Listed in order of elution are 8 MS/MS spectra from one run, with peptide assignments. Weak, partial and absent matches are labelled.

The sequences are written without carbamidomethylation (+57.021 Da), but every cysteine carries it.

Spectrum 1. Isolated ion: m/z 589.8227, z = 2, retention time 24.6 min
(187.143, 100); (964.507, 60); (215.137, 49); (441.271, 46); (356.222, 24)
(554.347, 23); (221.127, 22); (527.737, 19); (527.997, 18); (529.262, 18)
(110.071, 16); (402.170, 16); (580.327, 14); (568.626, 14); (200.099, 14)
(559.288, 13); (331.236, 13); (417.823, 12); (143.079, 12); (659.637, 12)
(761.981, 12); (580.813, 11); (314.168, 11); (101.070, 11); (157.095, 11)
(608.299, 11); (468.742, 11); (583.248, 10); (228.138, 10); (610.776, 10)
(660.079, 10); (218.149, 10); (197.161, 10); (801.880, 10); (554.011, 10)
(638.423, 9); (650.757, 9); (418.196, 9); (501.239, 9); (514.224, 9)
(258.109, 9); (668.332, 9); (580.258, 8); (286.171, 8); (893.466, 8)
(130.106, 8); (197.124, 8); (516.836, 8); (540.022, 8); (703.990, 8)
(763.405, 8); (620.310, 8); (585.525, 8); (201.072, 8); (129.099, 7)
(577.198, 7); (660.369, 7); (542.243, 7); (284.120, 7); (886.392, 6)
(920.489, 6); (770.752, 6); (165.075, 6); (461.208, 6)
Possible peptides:
- TIAQDYGVLKA	secure, 98%
Mods: none; Theoretical neutral mass: 1177.6343 Da; Intensity explained: 32%; Backbone bonds with an ion: 5 of 10; Residues whose order the peaks leave open: T1-I2, Q4-D5, Y6-V8, K10-A11
Annotation: 218.149: y2, 331.236: y3, 893.466: y8, 964.507: y9, 215.137: b2, 286.171: b3, 529.262: b5, 187.143: a2, 580.813: precursor-H2O++, 101.070: immonium Q

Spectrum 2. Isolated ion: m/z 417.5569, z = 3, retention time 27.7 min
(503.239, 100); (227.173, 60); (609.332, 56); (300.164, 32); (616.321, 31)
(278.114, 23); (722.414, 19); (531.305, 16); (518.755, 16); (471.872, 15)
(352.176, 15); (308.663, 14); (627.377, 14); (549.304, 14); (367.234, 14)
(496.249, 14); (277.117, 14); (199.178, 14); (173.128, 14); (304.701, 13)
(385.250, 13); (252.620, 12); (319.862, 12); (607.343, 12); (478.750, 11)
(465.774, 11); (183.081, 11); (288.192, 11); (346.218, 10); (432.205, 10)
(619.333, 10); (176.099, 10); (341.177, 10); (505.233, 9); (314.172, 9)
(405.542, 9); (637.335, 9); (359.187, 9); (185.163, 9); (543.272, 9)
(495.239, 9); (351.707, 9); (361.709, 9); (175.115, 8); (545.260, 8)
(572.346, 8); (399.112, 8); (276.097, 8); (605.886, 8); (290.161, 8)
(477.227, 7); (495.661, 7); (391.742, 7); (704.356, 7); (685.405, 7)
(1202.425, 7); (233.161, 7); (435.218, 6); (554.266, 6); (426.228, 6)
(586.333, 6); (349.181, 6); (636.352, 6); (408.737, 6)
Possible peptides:
- YLLGTSLARPC	secure, 99%
Mods: only the fixed ones; Theoretical neutral mass: 1249.6489 Da; Intensity explained: 21%; Backbone bonds with an ion: 5 of 10; Residues whose order the peaks leave open: Y1-T5, P10-C11
Annotation: 276.097: y2, 432.205: y3, 503.239: y4, 616.321: y5, 308.663: y5++, 352.176: y6++, 478.750: y9-H2O++

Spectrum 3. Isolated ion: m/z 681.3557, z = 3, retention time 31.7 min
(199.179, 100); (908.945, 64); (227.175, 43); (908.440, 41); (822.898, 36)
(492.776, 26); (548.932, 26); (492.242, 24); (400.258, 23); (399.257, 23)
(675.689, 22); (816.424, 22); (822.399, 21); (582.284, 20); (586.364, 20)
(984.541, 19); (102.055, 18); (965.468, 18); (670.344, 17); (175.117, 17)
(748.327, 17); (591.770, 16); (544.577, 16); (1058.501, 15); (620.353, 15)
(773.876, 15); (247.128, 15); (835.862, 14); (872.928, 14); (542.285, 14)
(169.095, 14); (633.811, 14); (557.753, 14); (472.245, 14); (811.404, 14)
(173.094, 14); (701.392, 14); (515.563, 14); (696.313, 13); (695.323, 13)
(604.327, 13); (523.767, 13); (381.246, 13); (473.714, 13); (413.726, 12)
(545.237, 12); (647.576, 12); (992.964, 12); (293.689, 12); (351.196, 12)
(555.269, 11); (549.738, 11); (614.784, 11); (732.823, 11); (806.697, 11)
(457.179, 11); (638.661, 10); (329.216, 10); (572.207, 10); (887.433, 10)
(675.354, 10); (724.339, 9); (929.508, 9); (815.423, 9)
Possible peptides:
- ILATPPQEDAPSVDIANIR and a sodium ion in place of a proton (+21.982 Da), position not fixed by the fragments	uncertain, 40%
- anything else	uncertain, 60%
Annotation: 175.117: y1, 586.364: y5, 293.689: y5++, 701.392: y6, 351.196: y6++, 984.541: y9, 492.776: y9++, 773.876: y14++, 822.399: y15++, 872.928: y16++, 582.284: y16+++, 908.440: y17++, 227.175: b2, 399.257: b4, 1058.501: b10, 381.246: b4-H2O, 199.179: a2, 675.354: precursor-H2O+++, 675.689: precursor-NH3+++, 102.055: immonium E, 822.898: y15++ iso1, 908.945: y17++ iso1

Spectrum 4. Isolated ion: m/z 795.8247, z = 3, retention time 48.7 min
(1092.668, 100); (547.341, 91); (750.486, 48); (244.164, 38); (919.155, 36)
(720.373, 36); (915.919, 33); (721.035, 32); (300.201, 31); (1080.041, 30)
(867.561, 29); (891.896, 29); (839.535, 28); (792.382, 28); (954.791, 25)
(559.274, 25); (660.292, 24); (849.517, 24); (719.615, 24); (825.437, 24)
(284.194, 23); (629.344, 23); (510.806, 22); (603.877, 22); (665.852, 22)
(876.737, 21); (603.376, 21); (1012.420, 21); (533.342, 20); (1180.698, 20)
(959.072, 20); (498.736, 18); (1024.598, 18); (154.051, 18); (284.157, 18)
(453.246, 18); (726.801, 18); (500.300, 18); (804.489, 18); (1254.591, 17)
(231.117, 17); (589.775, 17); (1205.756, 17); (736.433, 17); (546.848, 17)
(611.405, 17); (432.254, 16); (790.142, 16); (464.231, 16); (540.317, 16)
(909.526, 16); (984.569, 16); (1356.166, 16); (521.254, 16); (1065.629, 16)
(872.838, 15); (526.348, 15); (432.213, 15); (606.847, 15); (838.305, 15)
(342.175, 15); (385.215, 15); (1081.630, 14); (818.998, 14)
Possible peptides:
- (+43.01)-LLGKVTIAQGGVLPNIQAVLLPK	outside chance, 25%
- LLGK(+43.01)VTIAQGGVLPNIQAVLLPK	outside chance, 10%
- anything else	favoured, 65%
Annotation (best match): 244.164: y2, 1092.668: y10, 1205.756: y11, 603.376: y11++, 839.535: b8, 1024.598: b10, 1081.630: b11, 1180.698: b12, 750.486: b7-H2O, 790.142: precursor-NH3+++, 284.194: internal-AVL, 342.175: internal-QGGV, 453.246: internal-PNIQ, 603.877: y11++ iso1

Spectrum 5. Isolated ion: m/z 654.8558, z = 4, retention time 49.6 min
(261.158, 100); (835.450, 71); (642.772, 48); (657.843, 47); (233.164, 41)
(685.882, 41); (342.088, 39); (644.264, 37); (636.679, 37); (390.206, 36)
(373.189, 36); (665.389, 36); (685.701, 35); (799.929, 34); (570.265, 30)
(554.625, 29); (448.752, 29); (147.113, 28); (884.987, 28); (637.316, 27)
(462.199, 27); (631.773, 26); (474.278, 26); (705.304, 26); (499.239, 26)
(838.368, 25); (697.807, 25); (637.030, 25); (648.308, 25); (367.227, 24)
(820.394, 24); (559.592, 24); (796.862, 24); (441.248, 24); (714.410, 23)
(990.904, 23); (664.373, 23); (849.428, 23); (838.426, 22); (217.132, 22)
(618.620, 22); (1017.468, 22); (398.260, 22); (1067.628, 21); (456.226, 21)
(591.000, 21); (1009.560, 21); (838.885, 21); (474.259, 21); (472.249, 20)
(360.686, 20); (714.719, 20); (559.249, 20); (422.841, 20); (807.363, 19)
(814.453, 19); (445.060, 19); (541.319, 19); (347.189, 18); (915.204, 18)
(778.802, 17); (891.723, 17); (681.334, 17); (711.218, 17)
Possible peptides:
- FLSQPFQVAEVFTGHMGKLVPLK(+43.01)	outside chance, 35%
- anything else	favoured, 65%
Annotation: 685.882: y12++, 799.929: y14++, 835.450: y15++, 884.987: y16++, 261.158: b2, 233.164: a2

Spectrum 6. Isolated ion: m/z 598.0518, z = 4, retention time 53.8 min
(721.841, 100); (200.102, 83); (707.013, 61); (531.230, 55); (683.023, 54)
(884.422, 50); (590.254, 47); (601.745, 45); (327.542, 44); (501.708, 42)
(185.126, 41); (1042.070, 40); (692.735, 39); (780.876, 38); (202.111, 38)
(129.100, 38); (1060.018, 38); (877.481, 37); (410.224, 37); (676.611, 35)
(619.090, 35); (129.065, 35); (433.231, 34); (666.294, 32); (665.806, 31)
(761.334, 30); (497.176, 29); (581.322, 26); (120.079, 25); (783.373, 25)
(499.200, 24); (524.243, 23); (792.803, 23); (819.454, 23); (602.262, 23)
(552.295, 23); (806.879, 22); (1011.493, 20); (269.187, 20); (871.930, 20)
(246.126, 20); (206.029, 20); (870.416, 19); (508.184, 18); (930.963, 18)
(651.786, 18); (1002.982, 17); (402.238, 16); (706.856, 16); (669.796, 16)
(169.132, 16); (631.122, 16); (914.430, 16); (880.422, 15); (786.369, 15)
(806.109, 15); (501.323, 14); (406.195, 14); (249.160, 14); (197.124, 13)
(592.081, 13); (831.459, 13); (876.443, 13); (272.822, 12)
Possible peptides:
- AGAAPYVQAFDSLLAGPVAEYLK and a potassium ion in place of a proton (+37.956 Da), position not fixed by the fragments	uncertain, 40%
- anything else	uncertain, 60%
Annotation: 552.295: y4, 819.454: y7, 410.224: y7++, 780.876: y14++, 880.422: y16++, 1011.493: y18++, 1060.018: y19++, 129.065: b2, 200.102: b3, 129.100: y1-H2O, 871.930: y16-NH3++, 1002.982: y18-NH3++, 120.079: immonium F

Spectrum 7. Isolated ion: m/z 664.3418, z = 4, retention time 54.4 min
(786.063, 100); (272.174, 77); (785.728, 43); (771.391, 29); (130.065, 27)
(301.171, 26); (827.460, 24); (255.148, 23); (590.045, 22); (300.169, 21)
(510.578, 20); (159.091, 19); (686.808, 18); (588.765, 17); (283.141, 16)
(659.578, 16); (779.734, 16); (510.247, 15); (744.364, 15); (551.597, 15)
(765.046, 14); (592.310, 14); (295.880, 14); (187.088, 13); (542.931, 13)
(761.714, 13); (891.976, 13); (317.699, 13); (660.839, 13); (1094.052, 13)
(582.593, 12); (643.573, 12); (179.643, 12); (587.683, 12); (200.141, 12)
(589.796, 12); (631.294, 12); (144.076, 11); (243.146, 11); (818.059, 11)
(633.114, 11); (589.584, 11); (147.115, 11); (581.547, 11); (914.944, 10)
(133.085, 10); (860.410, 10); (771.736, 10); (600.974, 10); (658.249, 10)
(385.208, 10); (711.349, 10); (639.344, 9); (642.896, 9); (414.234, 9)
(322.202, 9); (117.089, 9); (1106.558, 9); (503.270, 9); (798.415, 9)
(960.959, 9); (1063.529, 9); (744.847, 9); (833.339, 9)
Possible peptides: no confident match

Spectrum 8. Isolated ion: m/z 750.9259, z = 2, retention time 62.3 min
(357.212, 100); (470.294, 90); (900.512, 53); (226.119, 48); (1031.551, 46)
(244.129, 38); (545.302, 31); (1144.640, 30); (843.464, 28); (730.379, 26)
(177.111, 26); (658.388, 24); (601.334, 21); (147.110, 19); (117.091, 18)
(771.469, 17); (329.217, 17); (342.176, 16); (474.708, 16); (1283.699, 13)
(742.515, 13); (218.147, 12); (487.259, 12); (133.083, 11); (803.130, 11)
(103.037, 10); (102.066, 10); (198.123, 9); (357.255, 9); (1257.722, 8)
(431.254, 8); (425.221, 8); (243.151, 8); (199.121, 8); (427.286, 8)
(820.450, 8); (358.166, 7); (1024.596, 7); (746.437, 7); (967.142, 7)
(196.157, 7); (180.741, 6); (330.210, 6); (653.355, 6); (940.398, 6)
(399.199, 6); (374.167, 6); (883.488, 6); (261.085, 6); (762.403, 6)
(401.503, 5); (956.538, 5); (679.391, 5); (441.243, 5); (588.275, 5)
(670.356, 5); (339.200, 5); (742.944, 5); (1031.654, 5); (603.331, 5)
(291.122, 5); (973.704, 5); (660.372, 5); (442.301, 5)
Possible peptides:
- (+43.01)-TVLIMELINNVAK	probable, 90%
Mods: carbamylation on the N-terminus; Theoretical neutral mass: 1499.8382 Da; Intensity explained: 70%; Backbone bonds with an ion: 10 of 12; Residues whose order the peaks leave open: T1-V2, N10-V11
Annotation: 147.110: y1, 218.147: y2, 431.254: y4, 545.302: y5, 658.388: y6, 771.469: y7, 900.512: y8, 1031.551: y9, 1144.640: y10, 1257.722: y11, 244.129: b2, 357.212: b3, 470.294: b4, 601.334: b5, 730.379: b6, 843.464: b7, 956.538: b8, 1283.699: b11, 883.488: y8-NH3, 226.119: b2-H2O, 339.200: b3-H2O, 329.217: a3, 442.301: a4, 342.176: internal-INN, 399.199: internal-NNVA, 441.243: internal-INNV, 487.259: internal-LIME

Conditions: Organism: Homo sapiens. Proteomic effects of CRISPR/Cas9-mediated POR knockdown in the human hepatic cell line HepaRG were studied. Two independent POR knockdown lines were compared with a vector control line using label-free LC-MS/MS, with three biological replicates each. Proteins were cut into peptides with trypsin. What were the spectra measured on? 6550 iFunnel Q-TOF LC/MS.